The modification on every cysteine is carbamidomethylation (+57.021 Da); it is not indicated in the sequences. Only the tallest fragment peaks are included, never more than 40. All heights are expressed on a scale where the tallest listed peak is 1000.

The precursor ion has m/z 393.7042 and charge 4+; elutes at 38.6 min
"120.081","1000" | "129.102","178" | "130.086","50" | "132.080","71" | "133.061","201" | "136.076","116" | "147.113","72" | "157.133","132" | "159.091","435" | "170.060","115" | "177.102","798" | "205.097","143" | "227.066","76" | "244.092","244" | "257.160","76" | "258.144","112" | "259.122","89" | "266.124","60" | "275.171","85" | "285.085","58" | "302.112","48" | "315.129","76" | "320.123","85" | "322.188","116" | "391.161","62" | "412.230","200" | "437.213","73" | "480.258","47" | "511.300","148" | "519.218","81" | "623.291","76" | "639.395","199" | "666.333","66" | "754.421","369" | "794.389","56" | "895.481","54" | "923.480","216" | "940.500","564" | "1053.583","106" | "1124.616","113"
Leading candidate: GFDQAIWDKVHQK
Est. probability: 99%
Elemental formula: C72H106N20O20 | Precursor error: -1.0 ppm | Matched intensity: 81% | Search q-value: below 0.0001 | Protein's organism: Sordaria macrospora | Residues whose order the peaks leave open: G1-F2
Identified fragments:
"120.081","1000" = Imm-F | "129.102","178" = y1-H2O+ | "130.086","50" = y1-NH3+ | "132.080","71" = ? | "133.061","201" = ? | "136.076","116" = ? | "147.113","72" = y1+ | "157.133","132" = ? | "159.091","435" = Imm-W | "170.060","115" = ? | "177.102","798" = a2+ | "205.097","143" = b2+ | "227.066","76" = ? | "244.092","244" = internal DQ | "257.160","76" = y2-H2O+ | "258.144","112" = y2-NH3+ | "259.122","89" = ? | "266.124","60" = internal HQ | "275.171","85" = y2+ | "285.085","58" = ? | "302.112","48" = b3-H2O+ | "315.129","76" = internal DQA | "320.123","85" = b3+ | "322.188","116" = ? | "391.161","62" = internal FDQ | "412.230","200" = y3+ | "437.213","73" = ? | "480.258","47" = internal DKVH | "511.300","148" = y4+ | "519.218","81" = b5+ | "623.291","76" = ? | "639.395","199" = y5+ | "666.333","66" = ? | "754.421","369" = y6+ | "794.389","56" = ? | "895.481","54" = ? | "923.480","216" = y7-NH3+ | "940.500","564" = y7+ | "1053.583","106" = y8+ | "1124.616","113" = y9+

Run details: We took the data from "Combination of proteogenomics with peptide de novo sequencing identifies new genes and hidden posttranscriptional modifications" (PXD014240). Taxon: Sordaria macrospora. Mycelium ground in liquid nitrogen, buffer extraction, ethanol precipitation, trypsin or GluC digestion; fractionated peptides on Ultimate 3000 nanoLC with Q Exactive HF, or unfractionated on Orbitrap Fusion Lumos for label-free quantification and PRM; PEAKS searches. Sample details: strain: R19027 (wild type); genotype: wild type; genome: PRJNA391581; material: mycelium; time: 7 days; medium: BMM liquid medium; method: trypsin digestion, pH 8. Peptides were generated by digestion with trypsin.